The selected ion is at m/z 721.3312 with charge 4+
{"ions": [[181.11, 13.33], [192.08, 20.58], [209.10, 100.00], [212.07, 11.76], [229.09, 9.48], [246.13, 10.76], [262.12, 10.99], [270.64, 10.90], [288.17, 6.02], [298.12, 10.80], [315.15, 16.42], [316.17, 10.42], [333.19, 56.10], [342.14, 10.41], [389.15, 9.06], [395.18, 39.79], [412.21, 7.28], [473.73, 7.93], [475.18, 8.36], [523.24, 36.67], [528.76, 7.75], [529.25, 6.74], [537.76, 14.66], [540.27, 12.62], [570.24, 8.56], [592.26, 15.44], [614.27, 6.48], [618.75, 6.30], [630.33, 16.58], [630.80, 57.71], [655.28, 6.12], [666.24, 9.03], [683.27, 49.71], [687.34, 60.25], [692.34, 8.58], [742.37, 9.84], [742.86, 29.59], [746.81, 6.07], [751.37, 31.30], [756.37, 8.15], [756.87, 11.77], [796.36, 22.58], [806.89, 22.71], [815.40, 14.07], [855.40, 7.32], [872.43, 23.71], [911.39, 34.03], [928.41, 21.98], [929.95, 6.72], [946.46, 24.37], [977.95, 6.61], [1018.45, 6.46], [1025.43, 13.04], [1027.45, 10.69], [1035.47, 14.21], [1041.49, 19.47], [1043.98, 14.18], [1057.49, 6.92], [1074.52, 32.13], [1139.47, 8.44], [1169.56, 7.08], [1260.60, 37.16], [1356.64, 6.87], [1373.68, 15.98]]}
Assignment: AHWQC(+57.02)LDNNNQQLWQC(+57.02)RPAEWK
Confidence in the match: confident
Modified residues: carbamidomethylation on C5 and carbamidomethylation on C16
Elemental formula: C125H180N40O36S2
Calculated monoisotopic mass: 2881.2925 Da
Mass error: +1.1 ppm
Bond coverage: 16 of 21
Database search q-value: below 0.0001
Protein: NADH-ubiquinone oxidoreductase (CTHT_0010950, G0S0R3)
Organism: Chaetomium thermophilum
Observed mass: 2881.296 Da
Residues whose order the peaks leave open: A1-H2, C16-R17, P18-E20, W21-K22
Assigned peaks: 181.11 (a2); 209.10 (b2); 229.09 (internal NN); 262.12 (b4^2); 315.15 (internal WQ); 316.17 (y2-NH3); 333.19 (y2); 342.14 (b5^2); 389.15 (internal C(+57.02)LD); 395.18 (b3); 473.73 (y7^2); 475.18 (internal WQC(+57.02)); 523.24 (b4); 528.76 (y8-H2O^2); 529.25 (y8-NH3^2); 537.76 (y8^2); 570.24 (b9^2); 618.75 (b10-NH3^2); 630.33 (y5); 630.80 (y9^2); 655.28 (a5); 666.24 (b5-NH3); 683.27 (b5); 687.34 (y10^2); 742.37 (y11-H2O^2); 742.86 (y11-NH3^2); 746.81 (b12-NH3^2); 751.37 (y11^2); 796.36 (b6); 806.89 (y12-NH3^2); 815.40 (y12^2); 872.43 (y13^2); 911.39 (b7); 946.46 (y7); 977.95 (y15-NH3^2); 1025.43 (b8); 1035.47 (y16-NH3^2); 1043.98 (y16^2); 1057.49 (y8-NH3); 1074.52 (y8); 1139.47 (b9); 1260.60 (y9); 1356.64 (y10-NH3); 1373.68 (y10)

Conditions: This sample is of Thermochaetoides thermophila origin. The sample: material: purified mitochondrial complex I. Cleavage enzyme: trypsin. Measured on Orbitrap Fusion Lumos (HCD).